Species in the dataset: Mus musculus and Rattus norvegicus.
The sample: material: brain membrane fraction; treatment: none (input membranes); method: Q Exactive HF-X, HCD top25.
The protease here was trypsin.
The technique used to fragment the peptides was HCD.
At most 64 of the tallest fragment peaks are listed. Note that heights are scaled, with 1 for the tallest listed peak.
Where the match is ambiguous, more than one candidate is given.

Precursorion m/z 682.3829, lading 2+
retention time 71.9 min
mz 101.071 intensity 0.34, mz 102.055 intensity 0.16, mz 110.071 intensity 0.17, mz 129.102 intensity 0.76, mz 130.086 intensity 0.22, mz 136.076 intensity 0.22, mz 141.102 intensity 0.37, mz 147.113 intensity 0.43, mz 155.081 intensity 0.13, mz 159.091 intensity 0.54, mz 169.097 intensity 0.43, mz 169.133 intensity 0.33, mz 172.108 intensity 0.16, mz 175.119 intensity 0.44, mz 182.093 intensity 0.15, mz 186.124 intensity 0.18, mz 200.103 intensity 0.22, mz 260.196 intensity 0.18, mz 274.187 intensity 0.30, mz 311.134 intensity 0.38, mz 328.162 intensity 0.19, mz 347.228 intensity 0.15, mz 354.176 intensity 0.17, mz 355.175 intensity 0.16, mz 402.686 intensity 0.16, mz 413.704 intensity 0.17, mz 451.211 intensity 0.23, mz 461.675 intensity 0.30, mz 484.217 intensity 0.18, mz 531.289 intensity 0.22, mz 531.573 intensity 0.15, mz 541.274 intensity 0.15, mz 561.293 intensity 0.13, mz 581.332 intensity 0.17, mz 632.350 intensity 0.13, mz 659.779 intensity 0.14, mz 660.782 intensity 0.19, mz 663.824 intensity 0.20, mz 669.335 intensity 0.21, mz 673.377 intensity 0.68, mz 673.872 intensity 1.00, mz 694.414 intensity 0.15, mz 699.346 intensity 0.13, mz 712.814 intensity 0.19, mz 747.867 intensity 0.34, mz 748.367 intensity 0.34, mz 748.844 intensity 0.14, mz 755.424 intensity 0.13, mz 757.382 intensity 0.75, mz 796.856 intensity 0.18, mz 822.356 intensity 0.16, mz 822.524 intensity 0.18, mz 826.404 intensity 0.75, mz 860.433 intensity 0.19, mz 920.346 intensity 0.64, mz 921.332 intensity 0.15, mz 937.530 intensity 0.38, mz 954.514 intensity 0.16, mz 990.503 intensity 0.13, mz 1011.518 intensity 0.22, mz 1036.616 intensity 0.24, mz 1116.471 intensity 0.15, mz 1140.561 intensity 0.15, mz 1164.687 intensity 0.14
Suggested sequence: QAQVDKLYASLK [0.99]
Modified residues: none | Elemental formula: C61H102N16O19 | Calculated mass: 1362.7507 Da | Precursor error: +0.4 ppm | Share of listed intensity explained: 37% | Bonds covered: 9 of 11 | Protein's organism: Mus musculus | Precursor neutral mass: 1362.751 Da | Order not fixed by the main ion series: Q1-A2, Y8-A9
Fragment annotation: {"a1": 101.07, "y1-H2O": 129.10, "y1-NH3": 130.09, "immonium Y": 136.08, "y1": 147.11, "a2": 172.11, "b2-H2O": 182.09, "b2": 200.10, "y2": 260.20, "b3-NH3": 311.13, "b3": 328.16, "y3": 347.23, "y5": 581.33, "prec-H2O(2+)": 673.38, "prec-NH3(2+)": 673.87, "y6": 694.41, "y7": 822.52, "y8": 937.53, "y9": 1036.62, "y10": 1164.69}